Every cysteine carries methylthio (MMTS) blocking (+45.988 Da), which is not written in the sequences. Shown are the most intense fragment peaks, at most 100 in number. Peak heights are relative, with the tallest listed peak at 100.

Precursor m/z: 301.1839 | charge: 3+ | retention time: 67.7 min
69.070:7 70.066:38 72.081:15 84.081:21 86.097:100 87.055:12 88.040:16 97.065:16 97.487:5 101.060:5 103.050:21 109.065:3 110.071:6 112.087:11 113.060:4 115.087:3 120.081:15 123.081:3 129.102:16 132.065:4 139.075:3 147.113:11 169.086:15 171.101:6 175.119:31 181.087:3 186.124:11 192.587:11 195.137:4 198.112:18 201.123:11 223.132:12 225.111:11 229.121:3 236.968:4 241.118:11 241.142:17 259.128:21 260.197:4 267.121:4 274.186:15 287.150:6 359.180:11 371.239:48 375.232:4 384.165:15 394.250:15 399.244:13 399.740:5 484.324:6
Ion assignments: 70.066 [imm. P]; 72.081 [imm. V]; 86.097 [imm. L/I]; 87.055 [a1]; 112.087 [imm. R-NH3]; 120.081 [imm. F]; 175.119 [y1]; 186.124 [y3++]; 274.186 [y2]; 371.239 [y3]; 394.250 [y6++]; 484.324 [y4]
Peptide: NFRIPVR (prob. 98%)
Modified residues: none; Formula: C41H68N14O9; Calculated monoisotopic mass: 900.5294 Da; Neutral mass: 900.530 Da; Order not fixed by the main ion series: F2-R3

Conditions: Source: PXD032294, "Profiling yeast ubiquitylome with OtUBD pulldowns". Taxon: Saccharomyces cerevisiae. Sample conditions: material: whole cell lysate, affinity pulldown eluate; medium: YPD; time: mid-exponential phase. Proteins were cut into peptides with trypsin. Measurements were performed with Q Exactive as the instrument.